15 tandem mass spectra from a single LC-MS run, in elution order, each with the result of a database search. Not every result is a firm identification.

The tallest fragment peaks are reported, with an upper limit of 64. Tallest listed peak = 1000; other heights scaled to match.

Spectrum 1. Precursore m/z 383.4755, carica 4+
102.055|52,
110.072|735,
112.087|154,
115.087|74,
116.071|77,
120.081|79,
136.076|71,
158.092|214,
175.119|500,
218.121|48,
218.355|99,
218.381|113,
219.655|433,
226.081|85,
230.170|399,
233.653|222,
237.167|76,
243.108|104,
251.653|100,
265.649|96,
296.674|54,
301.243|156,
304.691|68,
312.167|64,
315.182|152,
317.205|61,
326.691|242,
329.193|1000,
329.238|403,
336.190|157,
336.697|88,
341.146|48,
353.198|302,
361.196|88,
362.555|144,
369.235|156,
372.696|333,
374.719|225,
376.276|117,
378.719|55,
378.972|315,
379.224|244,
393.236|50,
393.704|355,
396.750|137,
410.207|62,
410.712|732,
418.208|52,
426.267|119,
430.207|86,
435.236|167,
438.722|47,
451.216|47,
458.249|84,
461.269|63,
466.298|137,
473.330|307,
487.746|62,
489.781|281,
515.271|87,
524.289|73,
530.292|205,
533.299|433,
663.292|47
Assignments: 102.055 [imm E] | 110.072 [imm H] | 112.087 [imm R-NH3] | 136.076 [imm Y] | 158.092 [y1-NH3] | 175.119 [y1] | 218.121 [y3++] | 230.170 [whole tag] | 233.653 [b2++] | 296.674 [b4-H2O++] | 301.243 [a1] | 329.238 [b1] | 361.196 [b5-H2O++] | 378.972 [parent-H2O++++] | 379.224 [parent-H2O++++ isotope] | 396.750 [y4++] | 418.208 [y3-NH3] | 435.236 [y3] | 461.269 [y5++] | 466.298 [b2] | 489.781 [y6++] | 524.289 [y7-H2O++] | 533.299 [y7++]
Call: [TMT6plex]-VHSGEK[TMT6plex]PYR, 99%
PTMs: a TMT 6/10/11-plex tag on the N-terminus and a TMT 6/10/11-plex tag on K6 | Theoretical neutral mass: 1529.8720 Da | Mass error: +0.6 ppm | Residues whose order the peaks leave open: P7-Y8

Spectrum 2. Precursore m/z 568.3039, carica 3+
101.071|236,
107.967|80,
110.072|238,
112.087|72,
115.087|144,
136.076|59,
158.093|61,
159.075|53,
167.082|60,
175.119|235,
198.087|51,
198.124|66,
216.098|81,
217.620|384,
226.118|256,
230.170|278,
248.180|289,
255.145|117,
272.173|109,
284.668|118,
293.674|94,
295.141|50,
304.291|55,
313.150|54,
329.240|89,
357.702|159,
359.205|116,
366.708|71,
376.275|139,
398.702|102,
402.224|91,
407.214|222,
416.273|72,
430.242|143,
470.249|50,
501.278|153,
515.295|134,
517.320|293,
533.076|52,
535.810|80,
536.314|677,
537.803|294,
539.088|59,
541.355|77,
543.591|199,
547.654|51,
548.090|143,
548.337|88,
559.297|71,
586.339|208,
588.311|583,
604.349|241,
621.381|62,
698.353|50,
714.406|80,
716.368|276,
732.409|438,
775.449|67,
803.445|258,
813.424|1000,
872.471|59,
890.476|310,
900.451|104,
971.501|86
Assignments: 101.071 [imm Q] | 112.087 [imm R-NH3] | 158.093 [y1-NH3] | 159.075 [int AS] | 175.119 [y1] | 198.087 [int SQ-H2O] | 198.124 [int PQ-CO] | 216.098 [int SQ] | 226.118 [int PQ] | 230.170 [whole tag] | 255.145 [y2-NH3] | 272.173 [y2] | 295.141 [int SPQ-H2O] | 313.150 [int SPQ] | 329.240 [b1] | 359.205 [y3] | 398.702 [y8-NH3++] | 407.214 [y8++] | 416.273 [b2] | 430.242 [y4] | 501.278 [y5] | 517.320 [b3] | 586.339 [b4-H2O] | 588.311 [y6] | 604.349 [b4] | 698.353 [y7-H2O] | 714.406 [b5-H2O] | 716.368 [y7] | 732.409 [b5] | 775.449 [a6] | 803.445 [b6] | 813.424 [y8] | 872.471 [b7-H2O] | 890.476 [b7] | 900.451 [y9] | 971.501 [y10]
Call: [TMT6plex]-VSTSQASPQSAASPR, 99%
PTMs: a TMT 6/10/11-plex tag on the N-terminus | Theoretical neutral mass: 1701.8849 Da | Mass error: +2.9 ppm | Protein: RB1-inducible coiled-coil protein 1 (Rb1cc1, D3ZHK4) | Taxon: Rattus norvegicus | Residues whose order the peaks leave open: none

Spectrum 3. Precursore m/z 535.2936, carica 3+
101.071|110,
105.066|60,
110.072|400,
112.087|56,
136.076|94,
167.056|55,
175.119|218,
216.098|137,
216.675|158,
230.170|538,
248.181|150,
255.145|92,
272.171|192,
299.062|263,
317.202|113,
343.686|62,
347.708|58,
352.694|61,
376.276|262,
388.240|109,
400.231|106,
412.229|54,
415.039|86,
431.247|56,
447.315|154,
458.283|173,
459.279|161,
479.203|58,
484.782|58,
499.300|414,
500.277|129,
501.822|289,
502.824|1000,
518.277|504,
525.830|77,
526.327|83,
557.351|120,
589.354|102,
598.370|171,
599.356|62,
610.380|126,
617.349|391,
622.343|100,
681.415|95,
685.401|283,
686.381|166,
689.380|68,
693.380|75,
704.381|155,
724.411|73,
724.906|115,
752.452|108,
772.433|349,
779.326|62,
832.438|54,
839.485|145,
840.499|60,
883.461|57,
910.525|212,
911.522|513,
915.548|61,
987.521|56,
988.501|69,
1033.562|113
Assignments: 101.071 [imm Q] | 112.087 [imm R-NH3] | 175.119 [y1] | 230.170 [whole tag] | 255.145 [y2-NH3] | 272.171 [y2] | 400.231 [y3] | 431.247 [b2] | 499.300 [y4] | 518.277 [b3] | 589.354 [a4] | 598.370 [y5] | 617.349 [b4] | 685.401 [y6] | 704.381 [b5] | 772.433 [y7] | 832.438 [b6] | 883.461 [y8-NH3] | 987.521 [y9] | 988.501 [b8-H2O]
Call: [TMT6plex]-NSSVSQSSVVQPR, 99%
PTMs: a TMT 6/10/11-plex tag on the N-terminus | Theoretical neutral mass: 1602.8528 Da | Mass error: +3.8 ppm | Residues whose order the peaks leave open: N1-S2

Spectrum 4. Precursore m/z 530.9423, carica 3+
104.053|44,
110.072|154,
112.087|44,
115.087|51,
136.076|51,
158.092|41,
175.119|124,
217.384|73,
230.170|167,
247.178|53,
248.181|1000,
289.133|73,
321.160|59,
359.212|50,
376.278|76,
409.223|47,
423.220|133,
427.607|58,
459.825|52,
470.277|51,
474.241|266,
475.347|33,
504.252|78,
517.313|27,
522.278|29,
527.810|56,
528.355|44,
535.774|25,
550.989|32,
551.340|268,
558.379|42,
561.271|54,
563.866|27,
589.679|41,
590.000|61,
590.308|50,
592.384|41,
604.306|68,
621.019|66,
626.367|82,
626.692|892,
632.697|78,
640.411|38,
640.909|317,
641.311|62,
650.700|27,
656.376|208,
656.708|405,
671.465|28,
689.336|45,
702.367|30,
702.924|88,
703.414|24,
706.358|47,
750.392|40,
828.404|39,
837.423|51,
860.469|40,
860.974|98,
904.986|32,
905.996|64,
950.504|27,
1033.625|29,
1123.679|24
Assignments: 110.072 [imm H] | 112.087 [imm R-NH3] | 136.076 [imm Y] | 158.092 [y1-NH3] | 175.119 [y1] | 230.170 [whole tag] | 321.160 [y5++] | 359.212 [b1] | 504.252 [y4] | 522.278 [b2] | 641.311 [y5] | 750.392 [b4] | 837.423 [b5] | 950.504 [b6]
Call: [TMT6plex]-EYVESLHQNSR, 90%
PTMs: a TMT 6/10/11-plex tag on the N-terminus | Theoretical neutral mass: 1589.8001 Da | Mass error: +3.1 ppm | Protein: Small G protein signaling modulator 2 (Sgsm2, A0A0U1RS33) | Taxon: Rattus norvegicus | Residues whose order the peaks leave open: V3-E4, Q8-S10

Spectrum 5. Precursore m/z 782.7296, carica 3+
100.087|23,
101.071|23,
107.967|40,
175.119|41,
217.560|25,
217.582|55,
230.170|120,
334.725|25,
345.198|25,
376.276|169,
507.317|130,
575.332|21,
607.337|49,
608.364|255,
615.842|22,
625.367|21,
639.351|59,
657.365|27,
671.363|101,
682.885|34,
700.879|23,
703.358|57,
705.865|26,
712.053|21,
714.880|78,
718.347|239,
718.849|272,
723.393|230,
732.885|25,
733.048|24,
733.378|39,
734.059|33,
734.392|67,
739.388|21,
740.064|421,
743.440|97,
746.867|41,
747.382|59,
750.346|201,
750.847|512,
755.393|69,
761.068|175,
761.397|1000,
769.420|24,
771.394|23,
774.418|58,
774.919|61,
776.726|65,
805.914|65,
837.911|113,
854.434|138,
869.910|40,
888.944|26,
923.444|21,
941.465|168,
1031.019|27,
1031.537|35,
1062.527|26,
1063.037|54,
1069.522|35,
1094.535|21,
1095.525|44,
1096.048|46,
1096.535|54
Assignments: 101.071 [imm Q] | 230.170 [whole tag] | 376.276 [y1] | 507.317 [y2] | 608.364 [y3] | 703.358 [b11++] | 723.393 [y4] | 761.397 [parent-CH4SO+++] | 769.420 [b5-NH3] | 776.726 [parent-H2O+++] | 854.434 [y5] | 869.910 [b14++] | 941.465 [y6] | 1069.522 [y7]
Call: [TMT6plex]-GRPM[Oxidation]VISSGM[Oxidation]QSMDTMK[TMT6plex], 90%
PTMs: a TMT 6/10/11-plex tag on the N-terminus, oxidation on M4, oxidation on M10 and a TMT 6/10/11-plex tag on K17 | Theoretical neutral mass: 2345.1617 Da | Mass error: +2.2 ppm | Residues whose order the peaks leave open: G1-M10

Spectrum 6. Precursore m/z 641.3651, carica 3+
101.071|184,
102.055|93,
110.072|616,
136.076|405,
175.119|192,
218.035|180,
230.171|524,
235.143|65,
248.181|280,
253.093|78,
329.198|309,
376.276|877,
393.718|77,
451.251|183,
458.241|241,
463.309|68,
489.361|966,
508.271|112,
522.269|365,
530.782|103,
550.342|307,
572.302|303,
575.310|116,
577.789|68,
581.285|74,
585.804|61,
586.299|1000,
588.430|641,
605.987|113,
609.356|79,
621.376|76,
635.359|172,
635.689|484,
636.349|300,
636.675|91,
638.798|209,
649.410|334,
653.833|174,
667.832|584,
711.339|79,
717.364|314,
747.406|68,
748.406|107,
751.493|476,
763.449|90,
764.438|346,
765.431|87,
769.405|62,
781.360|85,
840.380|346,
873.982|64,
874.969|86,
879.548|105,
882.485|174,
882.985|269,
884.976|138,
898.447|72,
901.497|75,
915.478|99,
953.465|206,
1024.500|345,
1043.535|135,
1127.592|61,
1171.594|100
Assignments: 101.071 [imm Q] | 102.055 [imm E] | 136.076 [imm Y] | 230.171 [whole tag] | 329.198 [b4++] | 376.276 [y1] | 393.718 [b5++] | 458.241 [b6++] | 489.361 [y2] | 522.269 [b7++] | 577.789 [b8-NH3++] | 586.299 [b8++] | 588.430 [y3] | 635.359 [parent-H2O+++] | 635.689 [parent-NH3+++] | 667.832 [b9++] | 717.364 [b10++] | 751.493 [y4] | 769.405 [b5-NH3] | 879.548 [y5] | 898.447 [b6-NH3] | 915.478 [b6] | 1043.535 [b7] | 1171.594 [b8]
Call: [TMT6plex]-VRGDEEQQYVIK[TMT6plex], 99%
PTMs: a TMT 6/10/11-plex tag on the N-terminus and a TMT 6/10/11-plex tag on K12 | Theoretical neutral mass: 1921.0675 Da | Mass error: +3.1 ppm | Protein: E3 SUMO-protein ligase ZNF451 (Zfp451, A6IN95) | Taxon: Rattus norvegicus | Residues whose order the peaks leave open: V1-D4

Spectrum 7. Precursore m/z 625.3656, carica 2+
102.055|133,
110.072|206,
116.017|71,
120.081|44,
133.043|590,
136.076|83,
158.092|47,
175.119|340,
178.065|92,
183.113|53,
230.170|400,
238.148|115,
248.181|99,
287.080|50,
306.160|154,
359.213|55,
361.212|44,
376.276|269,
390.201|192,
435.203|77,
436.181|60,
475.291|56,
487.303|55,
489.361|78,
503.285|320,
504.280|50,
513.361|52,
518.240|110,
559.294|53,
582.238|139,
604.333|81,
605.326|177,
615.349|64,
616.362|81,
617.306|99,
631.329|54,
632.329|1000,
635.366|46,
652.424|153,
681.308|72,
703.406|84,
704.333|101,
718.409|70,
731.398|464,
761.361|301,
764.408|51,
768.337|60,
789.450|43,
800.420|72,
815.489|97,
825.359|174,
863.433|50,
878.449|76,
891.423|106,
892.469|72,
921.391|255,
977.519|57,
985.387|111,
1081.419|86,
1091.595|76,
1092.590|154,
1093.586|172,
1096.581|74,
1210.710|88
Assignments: 102.055 [imm E] | 230.170 [whole tag] | 361.212 [b1] | 376.276 [y1] | 475.291 [a3] | 487.303 [y2-H2O] | 503.285 [b3] | 616.362 [b4]
Call: [TMT6plex]-MAALEEK[TMT6plex], 70%

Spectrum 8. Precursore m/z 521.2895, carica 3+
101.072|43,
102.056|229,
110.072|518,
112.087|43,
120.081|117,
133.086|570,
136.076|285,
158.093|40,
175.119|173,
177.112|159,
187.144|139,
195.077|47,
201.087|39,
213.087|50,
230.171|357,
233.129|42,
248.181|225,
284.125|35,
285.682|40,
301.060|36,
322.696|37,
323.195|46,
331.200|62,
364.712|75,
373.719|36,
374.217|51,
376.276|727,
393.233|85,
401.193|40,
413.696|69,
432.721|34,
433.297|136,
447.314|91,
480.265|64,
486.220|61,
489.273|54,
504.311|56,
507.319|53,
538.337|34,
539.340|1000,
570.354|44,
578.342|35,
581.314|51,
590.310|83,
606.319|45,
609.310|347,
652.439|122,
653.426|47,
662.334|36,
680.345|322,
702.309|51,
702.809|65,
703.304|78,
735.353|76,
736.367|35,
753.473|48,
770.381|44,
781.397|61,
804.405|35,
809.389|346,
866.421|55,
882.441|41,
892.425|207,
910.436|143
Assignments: 102.056 [imm E] | 136.076 [imm Y] | 201.087 [int EA] | 230.171 [whole tag] | 376.276 [y1] | 393.233 [b1] | 480.265 [b2] | 539.340 [y2] | 581.314 [a3] | 609.310 [b3] | 662.334 [b4-H2O] | 680.345 [b4] | 753.473 [y4] | 781.397 [a5] | 809.389 [b5] | 882.441 [a6] | 892.425 [b6-H2O] | 910.436 [b6]
Call: [TMT6plex]-YSEAETLYK[TMT6plex], 99%
PTMs: a TMT 6/10/11-plex tag on the N-terminus and a TMT 6/10/11-plex tag on K9 | Theoretical neutral mass: 1560.8441 Da | Mass error: +1.6 ppm | Protein: Kinesin light chain 4 (Klc4, Q5PQM2) | Taxon: Rattus norvegicus | Residues whose order the peaks leave open: none

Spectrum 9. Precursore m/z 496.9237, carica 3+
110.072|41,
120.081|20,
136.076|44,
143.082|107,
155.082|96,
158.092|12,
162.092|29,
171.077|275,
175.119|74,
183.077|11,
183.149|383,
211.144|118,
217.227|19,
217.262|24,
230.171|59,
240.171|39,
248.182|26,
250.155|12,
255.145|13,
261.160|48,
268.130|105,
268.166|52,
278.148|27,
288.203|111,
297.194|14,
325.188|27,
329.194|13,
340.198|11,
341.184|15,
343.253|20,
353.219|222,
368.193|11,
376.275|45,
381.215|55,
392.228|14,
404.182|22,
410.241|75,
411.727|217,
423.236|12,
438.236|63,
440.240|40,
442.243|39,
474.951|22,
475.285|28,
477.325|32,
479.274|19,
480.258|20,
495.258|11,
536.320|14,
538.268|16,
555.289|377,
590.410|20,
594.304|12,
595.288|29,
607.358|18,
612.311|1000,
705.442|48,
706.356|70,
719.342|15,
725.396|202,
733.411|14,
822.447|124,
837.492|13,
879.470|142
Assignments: 120.081 [imm F] | 136.076 [imm Y] | 158.092 [y1-NH3] | 175.119 [y1] | 230.171 [whole tag] | 423.236 [y3] | 536.320 [y4] | 607.358 [y5] | 719.342 [b5]
Call: [TMT6plex]-EGTDSYAITFR, 90%
PTMs: a TMT 6/10/11-plex tag on the N-terminus | Theoretical neutral mass: 1487.7459 Da | Mass error: +2.3 ppm | Protein: 1-phosphatidylinositol 4,5-bisphosphate phosphodiesterase gamma-2 (Plcg2, P24135) | Taxon: Rattus norvegicus | Residues whose order the peaks leave open: E1-S5, T9-F10

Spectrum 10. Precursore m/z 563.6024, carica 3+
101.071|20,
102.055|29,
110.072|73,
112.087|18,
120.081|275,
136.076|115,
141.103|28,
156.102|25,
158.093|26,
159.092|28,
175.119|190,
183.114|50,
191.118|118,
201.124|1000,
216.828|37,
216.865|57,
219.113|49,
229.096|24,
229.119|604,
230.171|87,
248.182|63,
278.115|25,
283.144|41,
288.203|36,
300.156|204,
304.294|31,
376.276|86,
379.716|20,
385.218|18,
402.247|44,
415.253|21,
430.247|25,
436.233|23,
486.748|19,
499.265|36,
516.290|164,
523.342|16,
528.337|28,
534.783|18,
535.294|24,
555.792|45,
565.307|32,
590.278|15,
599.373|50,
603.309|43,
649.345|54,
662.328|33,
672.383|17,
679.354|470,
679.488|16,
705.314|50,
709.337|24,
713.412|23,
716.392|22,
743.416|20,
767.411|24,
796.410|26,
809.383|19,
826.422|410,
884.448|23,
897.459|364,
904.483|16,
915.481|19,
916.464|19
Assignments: 102.055 [imm E] | 112.087 [imm R-NH3] | 120.081 [imm F] | 158.093 [y1-NH3] | 175.119 [y1] | 230.171 [whole tag] | 402.247 [a2] | 430.247 [b2] | 436.233 [y3] | 535.294 [y4] | 590.278 [b3] | 649.345 [y5] | 705.314 [b4] | 796.410 [y6]
Call: [TMT6plex]-EAC[Carbamidomethyl]DTSFNVNFR, 90%
PTMs: a TMT 6/10/11-plex tag on the N-terminus and carbamidomethylation on C3 | Theoretical neutral mass: 1687.7827 Da | Mass error: +1.6 ppm | Protein: L-xylulose reductase (Dcxr, Q920P0) | Taxon: Rattus norvegicus | Residues whose order the peaks leave open: E1-A2, T5-S6, N10-F11

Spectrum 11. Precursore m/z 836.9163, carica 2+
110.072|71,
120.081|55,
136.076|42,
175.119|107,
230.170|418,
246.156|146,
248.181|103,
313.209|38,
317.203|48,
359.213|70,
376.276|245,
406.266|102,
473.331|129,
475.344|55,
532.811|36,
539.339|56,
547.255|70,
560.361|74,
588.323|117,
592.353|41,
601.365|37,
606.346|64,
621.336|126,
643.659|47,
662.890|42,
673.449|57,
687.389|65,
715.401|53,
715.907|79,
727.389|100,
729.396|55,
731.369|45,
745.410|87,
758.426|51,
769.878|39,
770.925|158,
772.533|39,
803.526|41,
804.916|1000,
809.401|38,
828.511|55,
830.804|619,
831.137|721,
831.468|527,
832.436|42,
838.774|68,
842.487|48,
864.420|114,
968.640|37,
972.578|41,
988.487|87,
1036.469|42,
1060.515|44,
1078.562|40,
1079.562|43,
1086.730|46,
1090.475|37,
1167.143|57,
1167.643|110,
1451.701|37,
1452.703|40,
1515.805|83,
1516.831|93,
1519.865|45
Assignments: 120.081 [imm F] | 175.119 [y1] | 230.170 [whole tag] | 246.156 [y2] | 621.336 [y5] | 745.410 [b5-CH4SO] | 804.916 [parent-CH4SO++] | 809.401 [b5] | 864.420 [y8] | 1036.469 [y10]
Call: [TMT6plex]-M[Oxidation]FLGDAGDVFEAR, 90%
PTMs: a TMT 6/10/11-plex tag on the N-terminus and oxidation on M1 | Theoretical neutral mass: 1671.8129 Da | Mass error: +3.0 ppm | Residues whose order the peaks leave open: M1-L3, G4-D5, A6-D8, V9-E11

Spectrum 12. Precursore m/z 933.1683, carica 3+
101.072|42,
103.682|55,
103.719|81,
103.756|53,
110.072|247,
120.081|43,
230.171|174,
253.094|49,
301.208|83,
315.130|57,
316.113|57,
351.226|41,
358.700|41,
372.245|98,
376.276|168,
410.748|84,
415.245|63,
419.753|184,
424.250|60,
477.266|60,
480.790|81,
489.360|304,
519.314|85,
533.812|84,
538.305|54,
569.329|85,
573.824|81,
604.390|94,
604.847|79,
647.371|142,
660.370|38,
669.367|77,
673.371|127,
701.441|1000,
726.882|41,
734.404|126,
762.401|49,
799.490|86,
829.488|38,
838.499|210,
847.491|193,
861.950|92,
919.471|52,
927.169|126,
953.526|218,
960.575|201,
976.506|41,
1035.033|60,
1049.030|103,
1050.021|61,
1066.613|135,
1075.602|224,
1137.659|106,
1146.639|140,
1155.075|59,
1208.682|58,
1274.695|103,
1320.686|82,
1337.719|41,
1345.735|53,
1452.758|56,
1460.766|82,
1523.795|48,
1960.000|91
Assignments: 101.072 [imm Q] | 110.072 [imm H] | 120.081 [imm F] | 230.171 [whole tag] | 253.094 [int DH] | 301.208 [b1] | 315.130 [int DAQ] | 316.113 [int ADE] | 351.226 [y4++] | 372.245 [b2] | 376.276 [y1] | 410.748 [y5-H2O++] | 419.753 [y5++] | 477.266 [y6++] | 489.360 [y2] | 519.314 [b3] | 533.812 [y7++] | 569.329 [y8++] | 604.390 [y3] | 604.847 [y9++] | 647.371 [b4] | 660.370 [y10-H2O++] | 669.367 [y10++] | 701.441 [y4] | 726.882 [y11++] | 734.404 [b5] | 762.401 [y12++] | 829.488 [b6-H2O] | 838.499 [y5] | 847.491 [b6] | 861.950 [y14++] | 919.471 [y15++] | 927.169 [parent-H2O+++] | 953.526 [y6] | 960.575 [b7] | 1049.030 [b18++] | 1066.613 [y7] | 1075.602 [b8] | 1137.659 [y8] | 1146.639 [b9] | 1155.075 [b20++] | 1208.682 [y9] | 1274.695 [b10] | 1337.719 [y10] | 1345.735 [b11] | 1452.758 [y11] | 1460.766 [b12] | 1523.795 [y12] | 1960.000 [b17]
Call: [TMT6plex]-AAFQSLLDAQADEAALDHPDLK[TMT6plex], 99%
PTMs: a TMT 6/10/11-plex tag on the N-terminus and a TMT 6/10/11-plex tag on K22 | Theoretical neutral mass: 2796.4700 Da | Mass error: +4.7 ppm | Protein: COMM domain-containing protein 3 (Commd3, Q6P9U3) | Taxon: Rattus norvegicus | Residues whose order the peaks leave open: none

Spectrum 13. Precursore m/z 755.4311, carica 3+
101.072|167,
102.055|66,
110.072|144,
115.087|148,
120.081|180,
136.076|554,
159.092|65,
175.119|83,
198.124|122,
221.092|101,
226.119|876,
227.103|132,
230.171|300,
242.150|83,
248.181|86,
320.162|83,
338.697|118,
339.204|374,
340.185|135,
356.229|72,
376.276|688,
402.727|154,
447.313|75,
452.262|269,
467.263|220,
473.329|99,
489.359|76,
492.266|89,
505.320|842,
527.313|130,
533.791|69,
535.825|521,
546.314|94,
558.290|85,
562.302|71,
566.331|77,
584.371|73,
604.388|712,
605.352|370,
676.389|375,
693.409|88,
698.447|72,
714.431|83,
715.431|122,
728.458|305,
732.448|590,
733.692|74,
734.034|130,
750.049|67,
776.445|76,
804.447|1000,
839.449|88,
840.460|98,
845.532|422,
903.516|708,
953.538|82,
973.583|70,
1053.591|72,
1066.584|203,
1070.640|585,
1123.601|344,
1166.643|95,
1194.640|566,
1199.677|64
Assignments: 101.072 [imm Q] | 102.055 [imm E] | 120.081 [imm F] | 136.076 [imm Y] | 198.124 [int PQ-CO] | 221.092 [int YG] | 226.119 [int PQ] | 230.171 [whole tag] | 242.150 [int QL] | 320.162 [int VYG] | 339.204 [int PQL] | 376.276 [y1] | 467.263 [int PQLQ] | 492.266 [b2] | 505.320 [y2] | 527.313 [y7-NH3++] | 535.825 [y7++] | 566.331 [int PQLQV] | 604.388 [y3] | 605.352 [b3] | 676.389 [b4] | 714.431 [y4-H2O] | 732.448 [y4] | 804.447 [b5] | 845.532 [y5] | 903.516 [b6] | 973.583 [y6] | 1066.584 [b7] | 1070.640 [y7] | 1123.601 [b8] | 1166.643 [a9] | 1194.640 [b9]
Call: [TMT6plex]-DFLAQVYGAPQLQVEK[TMT6plex], 99%
PTMs: a TMT 6/10/11-plex tag on the N-terminus and a TMT 6/10/11-plex tag on K16 | Theoretical neutral mass: 2263.2618 Da | Mass error: +4.3 ppm | Protein: Alpha-1,3-mannosyl-glycoprotein 2-beta-N-acetylglucosaminyltransferase (Mgat1, Q09325) | Taxon: Rattus norvegicus | Residues whose order the peaks leave open: D1-F2

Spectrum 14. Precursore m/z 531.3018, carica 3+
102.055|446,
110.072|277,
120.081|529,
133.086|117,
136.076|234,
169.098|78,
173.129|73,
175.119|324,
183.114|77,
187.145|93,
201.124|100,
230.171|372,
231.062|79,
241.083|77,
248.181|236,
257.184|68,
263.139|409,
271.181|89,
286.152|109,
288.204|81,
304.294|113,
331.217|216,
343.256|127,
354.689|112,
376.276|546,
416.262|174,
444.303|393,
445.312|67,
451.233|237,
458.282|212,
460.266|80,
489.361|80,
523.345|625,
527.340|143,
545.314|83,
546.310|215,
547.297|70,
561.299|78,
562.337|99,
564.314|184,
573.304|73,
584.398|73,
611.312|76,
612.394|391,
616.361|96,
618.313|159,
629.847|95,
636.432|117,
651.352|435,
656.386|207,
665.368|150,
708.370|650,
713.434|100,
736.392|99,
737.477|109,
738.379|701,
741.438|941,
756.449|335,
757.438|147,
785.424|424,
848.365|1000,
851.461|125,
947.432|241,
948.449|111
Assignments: 102.055 [imm E] | 120.081 [imm F] | 175.119 [y1] | 230.171 [whole tag] | 286.152 [y2-H2O] | 343.256 [b1] | 444.303 [b2] | 451.233 [y3] | 523.345 [b3-H2O] | 546.310 [y4-H2O] | 564.314 [y4] | 584.398 [a4] | 612.394 [b4] | 651.352 [y5] | 738.379 [y6] | 741.438 [b5] | 851.461 [y7]
Call: [TMT6plex]-ITPAEISSLFER, 99%
PTMs: a TMT 6/10/11-plex tag on the N-terminus | Theoretical neutral mass: 1590.8820 Da | Mass error: +1.0 ppm | Residues whose order the peaks leave open: P3-A4, F10-E11

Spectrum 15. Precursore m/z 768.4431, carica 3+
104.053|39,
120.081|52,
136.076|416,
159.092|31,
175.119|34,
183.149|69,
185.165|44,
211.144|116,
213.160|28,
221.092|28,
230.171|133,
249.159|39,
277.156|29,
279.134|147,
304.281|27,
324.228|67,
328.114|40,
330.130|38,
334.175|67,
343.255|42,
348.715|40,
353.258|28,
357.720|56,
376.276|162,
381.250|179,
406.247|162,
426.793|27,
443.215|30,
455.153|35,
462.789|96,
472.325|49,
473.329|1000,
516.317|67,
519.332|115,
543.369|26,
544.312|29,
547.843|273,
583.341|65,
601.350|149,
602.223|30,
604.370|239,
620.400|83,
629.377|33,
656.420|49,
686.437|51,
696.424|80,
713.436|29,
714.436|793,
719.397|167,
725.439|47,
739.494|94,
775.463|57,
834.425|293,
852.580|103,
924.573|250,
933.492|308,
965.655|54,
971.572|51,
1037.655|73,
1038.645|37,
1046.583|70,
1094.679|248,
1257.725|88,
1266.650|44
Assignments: 104.053 [imm M] | 136.076 [imm Y] | 183.149 [int IP-CO] | 185.165 [int IV-CO] | 211.144 [int IP] | 213.160 [int IV] | 221.092 [int GY] | 230.171 [whole tag] | 249.159 [int YI-CO] | 277.156 [int YI] | 324.228 [int IPL] | 330.130 [int VDD] | 334.175 [int LGY] | 376.276 [y1] | 381.250 [int PLLG] | 443.215 [int IVDD] | 473.329 [y2] | 544.312 [int PLLGY] | 583.341 [b4-H2O] | 601.350 [b4] | 604.370 [y3] | 686.437 [a5] | 696.424 [b5-H2O] | 714.436 [b5] | 719.397 [y4] | 834.425 [y5] | 924.573 [b7] | 933.492 [y6] | 1037.655 [b8] | 1046.583 [y7] | 1094.679 [b9] | 1266.650 [y9]
Call: [TMT6plex]-AQATIPLLGYIVDDMPK[TMT6plex], 99%
PTMs: a TMT 6/10/11-plex tag on the N-terminus and a TMT 6/10/11-plex tag on K17 | Theoretical neutral mass: 2302.3012 Da | Mass error: +2.7 ppm | Protein: FYVE, RhoGEF and PH domain-containing protein 4 (Fgd4, O88387) | Taxon: Rattus norvegicus | Residues whose order the peaks leave open: A1-T4, P6-L7

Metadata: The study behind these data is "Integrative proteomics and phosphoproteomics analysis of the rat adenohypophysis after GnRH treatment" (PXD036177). In terms of species, the sample is from Rattus norvegicus. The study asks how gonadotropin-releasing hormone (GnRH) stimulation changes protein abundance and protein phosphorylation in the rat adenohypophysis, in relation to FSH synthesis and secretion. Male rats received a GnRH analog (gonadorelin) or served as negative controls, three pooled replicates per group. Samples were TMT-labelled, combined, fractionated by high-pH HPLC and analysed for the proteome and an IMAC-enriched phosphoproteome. Conditions of this sample: material: adenohypophysis; multiplexed conditions: negative control and GnRH (gonadorelin) treated. The protease used was trypsin. Precursors were fragmented using HCD; instrument: Q Exactive HF.